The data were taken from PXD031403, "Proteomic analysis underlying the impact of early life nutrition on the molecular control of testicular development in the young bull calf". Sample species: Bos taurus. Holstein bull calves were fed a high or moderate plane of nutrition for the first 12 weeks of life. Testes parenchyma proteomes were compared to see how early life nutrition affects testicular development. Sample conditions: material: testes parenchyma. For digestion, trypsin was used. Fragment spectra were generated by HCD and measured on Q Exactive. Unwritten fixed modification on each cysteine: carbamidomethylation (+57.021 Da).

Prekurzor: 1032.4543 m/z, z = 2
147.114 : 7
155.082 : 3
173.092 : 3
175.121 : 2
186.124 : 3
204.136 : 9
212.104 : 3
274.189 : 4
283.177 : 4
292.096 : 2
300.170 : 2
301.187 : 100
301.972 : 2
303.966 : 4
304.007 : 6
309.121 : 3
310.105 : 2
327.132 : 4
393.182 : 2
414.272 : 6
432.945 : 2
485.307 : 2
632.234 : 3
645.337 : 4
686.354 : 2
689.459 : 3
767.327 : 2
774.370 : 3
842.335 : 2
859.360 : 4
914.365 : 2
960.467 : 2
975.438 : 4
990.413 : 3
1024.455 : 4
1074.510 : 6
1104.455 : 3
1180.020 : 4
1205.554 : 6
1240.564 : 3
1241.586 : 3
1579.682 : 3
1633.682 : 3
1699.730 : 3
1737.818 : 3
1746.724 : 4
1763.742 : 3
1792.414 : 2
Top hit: NPDGTM(ox)NLMNWECAIPGK, almost certain
PTMs: oxidation on M6
Calculated mass: 2062.8911 Da
Precursor error: +1.4 ppm
Matched intensity: 78%
Observed mass: 2062.894 Da
Stretches of unproven order: G4-T5, N7-L8
Annotated peaks: {"y1+": 147.114, "int. PG": 155.082, "y2-H2O+": 186.124, "y2+": 204.136, "b2+": 212.104, "y3-H2O+": 283.177, "y3+": 301.187, "b3-H2O+": 309.121, "b3-NH3+": 310.105, "b3+": 327.132, "y4+": 414.272, "y5+": 485.307, "b6+": 632.234, "y6+": 645.337, "y7+": 774.370, "b8-NH3+": 842.335, "b8+": 859.360, "y8+": 960.467, "y17++": 975.438, "b9+": 990.413, "y9+": 1074.510, "b10+": 1104.455, "y10+": 1205.554, "y13+": 1579.682, "b15-CH4SO+": 1699.730, "y15+": 1737.818, "b15-NH3+": 1746.724, "b15+": 1763.742}